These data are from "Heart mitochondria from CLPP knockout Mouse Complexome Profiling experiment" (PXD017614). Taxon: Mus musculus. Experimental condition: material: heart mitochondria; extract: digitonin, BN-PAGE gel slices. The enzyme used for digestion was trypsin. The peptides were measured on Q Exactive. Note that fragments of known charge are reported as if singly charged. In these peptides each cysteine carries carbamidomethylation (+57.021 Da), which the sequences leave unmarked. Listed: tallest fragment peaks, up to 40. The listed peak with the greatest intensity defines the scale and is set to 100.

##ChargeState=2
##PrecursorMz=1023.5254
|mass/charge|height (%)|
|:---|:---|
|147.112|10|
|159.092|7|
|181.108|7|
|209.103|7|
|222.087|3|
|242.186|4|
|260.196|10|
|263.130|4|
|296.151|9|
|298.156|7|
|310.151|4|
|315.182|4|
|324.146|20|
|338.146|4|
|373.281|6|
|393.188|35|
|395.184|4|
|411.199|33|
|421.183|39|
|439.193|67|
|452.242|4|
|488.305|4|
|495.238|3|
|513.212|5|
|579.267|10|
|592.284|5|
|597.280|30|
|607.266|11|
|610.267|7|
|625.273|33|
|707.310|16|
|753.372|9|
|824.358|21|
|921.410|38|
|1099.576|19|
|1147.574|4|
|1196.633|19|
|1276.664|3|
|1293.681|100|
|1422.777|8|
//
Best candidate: ETAHWKPPPWNDVDILK
How sure: 99%
Mods: none; Formula: C96H140N24O26; Calculated mass: 2045.0371 Da; Mass error: -0.4 ppm; Share of listed intensity explained: 78%; Backbone bonds with an ion: 9 of 16; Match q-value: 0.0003; Taxon: Mus musculus
Annotated peaks: 1293.68: y11+ | 439.19: b4+ | 421.18: b4-H2O+ | 625.27: b5+ | 411.20: a4+ | 597.28: a5+ | 324.15: internal-HW | 1099.58: y9+ | 1196.63: y10+ | 707.31: internal-PPPWND | 607.27: b5-H2O+ | 147.11: y1+ | 260.20: y2+ | 753.37: b6+ | 296.15: internal-HW-CO | 209.10: internal-AH | 181.11: internal-AH-CO | 159.09: imm(W) | 373.28: y3+ | 513.21: internal-PWND | 592.28: internal-PPPWN | 395.18: internal-AHW | 315.18: internal-WK | 310.15: internal-TAH | 242.19: y2-H2O+ | 452.24: internal-HWK | 488.31: y4+ | 1276.66: y11-NH3+ | 495.24: internal-PPWN